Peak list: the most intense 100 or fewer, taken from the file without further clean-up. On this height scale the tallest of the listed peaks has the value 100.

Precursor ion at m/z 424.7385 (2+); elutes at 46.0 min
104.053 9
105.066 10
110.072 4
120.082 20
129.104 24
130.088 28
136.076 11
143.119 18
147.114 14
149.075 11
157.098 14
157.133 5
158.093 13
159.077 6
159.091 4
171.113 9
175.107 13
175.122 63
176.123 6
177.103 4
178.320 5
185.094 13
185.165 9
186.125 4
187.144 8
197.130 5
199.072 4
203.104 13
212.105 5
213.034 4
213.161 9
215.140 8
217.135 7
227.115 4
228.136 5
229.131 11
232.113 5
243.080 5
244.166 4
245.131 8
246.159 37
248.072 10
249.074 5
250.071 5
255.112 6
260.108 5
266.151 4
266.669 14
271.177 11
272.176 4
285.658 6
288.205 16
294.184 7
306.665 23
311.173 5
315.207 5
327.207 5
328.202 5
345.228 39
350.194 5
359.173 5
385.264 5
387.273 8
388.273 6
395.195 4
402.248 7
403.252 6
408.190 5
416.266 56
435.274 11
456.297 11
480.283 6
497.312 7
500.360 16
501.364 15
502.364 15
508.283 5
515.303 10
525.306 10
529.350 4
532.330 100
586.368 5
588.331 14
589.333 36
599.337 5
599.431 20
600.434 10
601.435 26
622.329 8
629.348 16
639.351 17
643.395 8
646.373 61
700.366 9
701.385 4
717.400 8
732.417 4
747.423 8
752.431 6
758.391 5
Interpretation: TTNPFLR
How sure: 99%
Other candidates: none found
Modified residues: none
Theoretical neutral mass: 847.4552 Da
Backbone bonds with an ion: 6 of 6
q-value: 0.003
Residues the ladder does not order: none
Assignments:
120.082,imm F
158.093,y1-NH3
175.107,a2
175.122,y1
176.123,y1 iso1
185.094,b2-H2O
203.104,b2
266.669,y4++
271.177,y2-NH3
288.205,y2
359.173,internal NPF
435.274,y3
515.303,y4-NH3
532.330,y4
629.348,y5-NH3
646.373,y5
747.423,y6

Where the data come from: Protease used: trypsin. Fragmentation by HCD; spectra measured on Orbitrap Fusion Lumos.